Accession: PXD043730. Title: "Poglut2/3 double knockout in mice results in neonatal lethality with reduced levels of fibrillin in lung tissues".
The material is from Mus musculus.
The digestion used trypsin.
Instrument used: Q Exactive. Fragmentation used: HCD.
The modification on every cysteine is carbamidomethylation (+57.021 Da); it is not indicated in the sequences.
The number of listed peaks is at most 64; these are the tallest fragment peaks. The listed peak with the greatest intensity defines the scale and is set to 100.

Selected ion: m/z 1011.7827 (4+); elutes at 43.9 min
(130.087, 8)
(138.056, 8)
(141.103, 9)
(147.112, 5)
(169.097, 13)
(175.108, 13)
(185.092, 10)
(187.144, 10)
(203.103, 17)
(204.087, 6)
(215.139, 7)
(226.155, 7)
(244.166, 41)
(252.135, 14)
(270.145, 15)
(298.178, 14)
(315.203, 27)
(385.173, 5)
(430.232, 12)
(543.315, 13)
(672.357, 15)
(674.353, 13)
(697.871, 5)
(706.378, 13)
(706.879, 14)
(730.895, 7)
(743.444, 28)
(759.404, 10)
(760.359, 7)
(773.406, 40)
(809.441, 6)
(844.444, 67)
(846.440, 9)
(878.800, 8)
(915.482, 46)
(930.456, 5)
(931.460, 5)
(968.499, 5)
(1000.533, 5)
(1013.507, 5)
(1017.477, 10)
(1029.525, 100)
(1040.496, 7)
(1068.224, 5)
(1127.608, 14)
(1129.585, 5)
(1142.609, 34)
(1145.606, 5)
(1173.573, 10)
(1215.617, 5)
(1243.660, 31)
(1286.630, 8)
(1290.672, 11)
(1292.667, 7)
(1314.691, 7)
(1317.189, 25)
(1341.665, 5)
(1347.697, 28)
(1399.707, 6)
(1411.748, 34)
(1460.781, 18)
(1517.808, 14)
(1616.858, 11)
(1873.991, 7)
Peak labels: y1 at 147.112; y2 at 244.166; y3 at 315.203; y4 at 430.232; y5 at 543.315; y6 at 672.357; y7 at 773.406; y8 at 844.444; y9 at 915.482; y10 at 1029.525; y11 at 1142.609; y12 at 1243.660; y13 at 1314.691; y14 at 1411.748; y14^2 at 706.378; y26^2 at 1292.667; b2 at 203.103; b7 at 743.444; b11 at 1127.608; b12 at 1290.672; b13 at 1347.697; b13^2 at 674.353; b14 at 1460.781; b14^2 at 730.895; b15 at 1517.808; b15^2 at 759.404; b16 at 1616.858; b26^2 at 1317.189; y1-NH3 at 130.087; y2-H2O at 226.155; y14-NH3^2 at 697.871; b2-H2O at 185.092; b3-H2O at 298.178; a2 at 175.108; internal-PA-CO at 141.103; internal-PA at 169.097; internal-TL-CO at 187.144; internal-TL at 215.139; internal-PAT-H2O at 252.135; internal-PAT at 270.145; internal-PGTE at 385.173; y14^2 iso1 at 706.879
Call: TTLTGLRPGTEYGIGVSAVKGDKESDPATINAATEIDAPK
Confidence: 99%
Other candidates: none in contention
Calculated monoisotopic mass: 4043.0699 Da; Cleavages seen: 22 of 39; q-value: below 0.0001; Precursor neutral mass: 4043.102 Da